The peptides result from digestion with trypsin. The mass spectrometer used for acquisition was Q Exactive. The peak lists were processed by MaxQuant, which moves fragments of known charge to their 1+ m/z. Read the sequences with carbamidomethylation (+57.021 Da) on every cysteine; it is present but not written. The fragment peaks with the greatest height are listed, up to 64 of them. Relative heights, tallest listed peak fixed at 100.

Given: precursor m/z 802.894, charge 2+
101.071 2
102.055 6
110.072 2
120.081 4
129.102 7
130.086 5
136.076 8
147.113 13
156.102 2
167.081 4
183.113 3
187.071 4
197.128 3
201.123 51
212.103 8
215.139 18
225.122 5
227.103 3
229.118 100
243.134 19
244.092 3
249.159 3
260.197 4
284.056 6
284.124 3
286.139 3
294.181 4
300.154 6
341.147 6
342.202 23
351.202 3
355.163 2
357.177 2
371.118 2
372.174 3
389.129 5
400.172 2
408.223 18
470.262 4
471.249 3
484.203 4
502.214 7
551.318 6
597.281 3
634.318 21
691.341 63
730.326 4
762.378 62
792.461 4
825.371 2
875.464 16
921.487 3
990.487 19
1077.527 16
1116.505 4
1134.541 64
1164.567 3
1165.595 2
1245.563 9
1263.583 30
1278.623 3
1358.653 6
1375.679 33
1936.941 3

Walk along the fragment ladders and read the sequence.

The precursor, m/z 802.894 with charge state 2+, has neutral mass 1603.773 Da.

y ladder, starting at 19.018 for water plus a proton, read from the C-terminus:
y1 147.113: +128.095 = K
y2 294.181: +147.068 = F
y3 351.202: +57.021 = G
y4 408.223: +57.021 = G
y6 634.318: +226.095 = a gap that could be E + P
y7 691.341: +57.023 = G
y8 762.378: +71.037 = A
y9 875.464: +113.086 = L/I
y10 990.487: +115.023 = D
y11 1077.527: +87.040 = S
y12 1134.541: +57.014 = G
y13 1263.583: +129.042 = E
Last y -> MH+ (whole peptide): 341.20 = an unread stretch

The b series goes from the N-terminus, and its starting value is a proton (1.007):
b2 229.118: +228.111 = a gap that could be D + L/I, or E + V, or M + P
b3 342.202: +113.084 = L/I
b4 471.249: +129.047 = E
b? 730.326: +259.077 = an unread stretch

Combined: <gap 228.111>LEGSDLAG<gap 226.095>GGFK. These steps give only the mass of each gap. L = Leu or Ile.

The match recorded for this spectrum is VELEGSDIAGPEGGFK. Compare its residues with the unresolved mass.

VE weighs 228.111, for the gap of 228.111.
PE weighs 226.095, for the gap of 226.095.
The peptide's calculated mass is 1603.773 Da.

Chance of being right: 0.99
Matched peaks:
102.055,imm. E
120.081,imm. F
129.102,y1-H2O
130.086,y1-NH3
147.113,y1
187.071,internal-EG
201.123,a2
215.139,internal-EL-CO
225.122,internal-EL-H2O
227.103,internal-PE
229.118,b2
243.134,internal-EL
244.092,internal-EGG
284.124,internal-GPE
294.181,y2
300.154,internal-LEG
341.147,internal-GPEG
342.202,b3
351.202,y3
355.163,internal-AGPE
357.177,internal-DIAG
372.174,internal-ELE
389.129,internal-EGSD
408.223,y4
471.249,b4
634.318,y6
691.341,y7
730.326,b7
762.378,y8
875.464,y9
990.487,y10
1077.527,y11
1134.541,y12
1245.563,y13-H2O
1263.583,y13
1358.653,y14-H2O